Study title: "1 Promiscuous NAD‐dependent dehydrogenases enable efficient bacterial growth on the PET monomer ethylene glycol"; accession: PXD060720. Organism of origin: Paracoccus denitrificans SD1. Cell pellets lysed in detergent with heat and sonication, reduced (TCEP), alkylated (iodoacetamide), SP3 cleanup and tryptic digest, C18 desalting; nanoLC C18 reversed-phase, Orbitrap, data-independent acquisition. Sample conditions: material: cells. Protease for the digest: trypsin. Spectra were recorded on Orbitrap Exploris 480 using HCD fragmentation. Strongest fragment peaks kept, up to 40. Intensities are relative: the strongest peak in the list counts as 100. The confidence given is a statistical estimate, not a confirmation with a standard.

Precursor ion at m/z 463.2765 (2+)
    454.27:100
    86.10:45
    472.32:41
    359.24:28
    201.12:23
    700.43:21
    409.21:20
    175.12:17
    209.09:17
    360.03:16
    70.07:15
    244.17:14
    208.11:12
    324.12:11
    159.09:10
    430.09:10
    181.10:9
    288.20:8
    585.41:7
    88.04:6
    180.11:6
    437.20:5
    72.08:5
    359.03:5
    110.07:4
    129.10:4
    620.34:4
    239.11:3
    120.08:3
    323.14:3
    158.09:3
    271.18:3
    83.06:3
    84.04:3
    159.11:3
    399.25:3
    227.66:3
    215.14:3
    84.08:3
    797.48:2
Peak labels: 175.12 -> y1 +R, 288.20 -> y2 +L, 359.24 -> y3 +A, 472.32 -> y4 +L, 585.41 -> y5 +I, 700.43 -> y6 +D, 797.48 -> y7 +P, 399.25 -> y7^2+, 158.09 -> y1-17, 271.18 -> y2-17, 208.11 -> b2-18, 209.09 -> b2-17, 323.14 -> b3-18, 324.12 -> b3-17, 437.20 -> b4-17, 620.34 -> b6-18, 454.27 -> parent-18^2+, 70.07 -> imm. P, 84.04 -> imm. Q-17, 86.10 -> imm. L/I, 88.04 -> imm. D
Best candidate: QPDILALR
Est. probability: 99%
Next best: none close
Chemical formula: C41H72N12O12; Calculated mass: 924.5393 Da; Error: -0.9 ppm; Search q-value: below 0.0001